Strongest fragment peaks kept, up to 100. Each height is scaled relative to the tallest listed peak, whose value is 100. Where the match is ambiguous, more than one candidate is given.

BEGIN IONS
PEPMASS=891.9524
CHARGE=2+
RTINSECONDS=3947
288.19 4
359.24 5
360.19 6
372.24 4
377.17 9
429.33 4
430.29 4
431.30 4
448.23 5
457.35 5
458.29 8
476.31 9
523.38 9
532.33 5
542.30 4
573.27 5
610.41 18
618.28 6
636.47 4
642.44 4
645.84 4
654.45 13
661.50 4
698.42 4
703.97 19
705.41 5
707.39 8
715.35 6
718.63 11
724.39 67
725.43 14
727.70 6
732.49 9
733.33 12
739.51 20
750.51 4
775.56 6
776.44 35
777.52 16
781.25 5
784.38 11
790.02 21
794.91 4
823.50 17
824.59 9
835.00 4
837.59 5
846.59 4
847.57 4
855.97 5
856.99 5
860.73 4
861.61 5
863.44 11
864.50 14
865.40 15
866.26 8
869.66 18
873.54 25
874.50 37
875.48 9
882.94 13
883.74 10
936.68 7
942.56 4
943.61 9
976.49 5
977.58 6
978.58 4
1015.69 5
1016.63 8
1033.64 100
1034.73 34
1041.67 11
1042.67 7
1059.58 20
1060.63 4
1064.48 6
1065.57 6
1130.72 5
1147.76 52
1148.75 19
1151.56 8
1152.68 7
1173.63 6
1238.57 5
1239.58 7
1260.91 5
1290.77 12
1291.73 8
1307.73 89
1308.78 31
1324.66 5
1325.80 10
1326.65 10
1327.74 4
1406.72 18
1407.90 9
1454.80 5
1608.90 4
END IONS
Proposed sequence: GFTAVC(cam)NPLVNSYK(cam)R, 0.75
Precursor neutral mass: 1781.890 Da
Peaks accounted for: 1033.64 y8; 1307.73 y10; 724.39 y5; 1147.76 y9; 1034.73 y8 iso1; 1308.78 y10 iso1; 790.02 y13 2+; 1059.58 b10; 739.51 y12 2+; 1148.75 y9 iso1; 703.97 y11 2+; 610.41 y4; 1406.72 y11 or b13-NH3; 823.50 y6; 725.43 y5 iso1; 882.94 parent-H2O 2+; 654.45 y10 2+; 733.33 b7-NH3; 1290.77 y10-NH3; 863.44 y14 2+; 1041.67 b10-H2O; 377.17 b4; 523.38 y3; 824.59 y6 iso1; 476.31 b5; 707.39 y5-NH3; 1016.63 y8-NH3; 458.29 b5-H2O; 1291.73 y10-NH3 iso1; 936.68 y7; 1173.63 b11; 618.28 b6-H2O; 359.24 b4-H2O; 1130.72 y9-NH3; 448.23 a5; 1015.69 y8-H2O; 847.57 b8; 750.51 b7; 1608.90 b14; 636.47 b6; 1060.63 b10 iso1; 288.19 b3-H2O; 942.56 b9-H2O

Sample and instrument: The biological source of the sample is Staphylococcus aureus subsp. aureus str. Newman. Recorded for this sample: strain: Newman; material: cells; medium: chemically defined medium without methionine; treatment: methionine addition after methionine deprivation; dose: 10 mM methionine; time: 240 min after methionine addition; method: Orbitrap Elite, label-free. Proteins were proteolysed with trypsin. Fragmented by CID. Fragment tolerance: 0.5 m/z.